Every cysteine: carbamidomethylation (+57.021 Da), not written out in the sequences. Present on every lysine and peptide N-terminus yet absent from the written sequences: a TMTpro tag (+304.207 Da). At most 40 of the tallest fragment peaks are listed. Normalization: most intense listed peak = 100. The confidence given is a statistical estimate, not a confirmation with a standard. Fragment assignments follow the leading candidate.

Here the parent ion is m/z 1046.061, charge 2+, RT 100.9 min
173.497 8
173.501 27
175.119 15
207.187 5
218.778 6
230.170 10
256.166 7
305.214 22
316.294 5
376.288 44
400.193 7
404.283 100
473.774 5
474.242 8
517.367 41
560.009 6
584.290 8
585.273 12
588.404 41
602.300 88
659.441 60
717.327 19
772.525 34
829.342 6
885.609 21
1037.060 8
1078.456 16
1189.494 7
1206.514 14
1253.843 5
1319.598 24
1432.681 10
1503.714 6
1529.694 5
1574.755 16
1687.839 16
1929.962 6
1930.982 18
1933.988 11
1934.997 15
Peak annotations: 175.119 = y1+ +R, 474.242 = y4+ +GNQ, 602.300 = y5+ +Q, 717.327 = y6+ +D, 1078.456 = y9+ +TME, 1206.514 = y10+ +Q, 1319.598 = y11+ +L, 1432.681 = y12+ +L, 1503.714 = y13+ +A, 1574.755 = y14+ +A, 1687.839 = y15+ +I, 404.283 = b1+ +V, 517.367 = b2+ +I, 588.404 = b3+ +A, 659.441 = b4+ +A, 772.525 = b5+ +L, 885.609 = b6+ +L, 400.193 = y3-NH3+, 585.273 = y5-NH3+, 829.342 = y7-NH3+, 1189.494 = y10-NH3+, 376.288 = a1+, 1037.060 = precursor-H2O++, 256.166 = int(IAA), 305.214 = whole tag
Call: VIAALLQTMEDQGNQR (very strong, 99%)
PTMs: only the fixed ones
Intensity explained: 82%
Cleavages seen: 11 of 15
Neutral mass: 2090.107 Da
Stretches of unproven order: T8-E10, G13-Q15

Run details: Sample: Rattus norvegicus. Sample details: material: whole brain. Enzyme: trypsin. Spectra were recorded on Orbitrap Fusion using HCD fragmentation.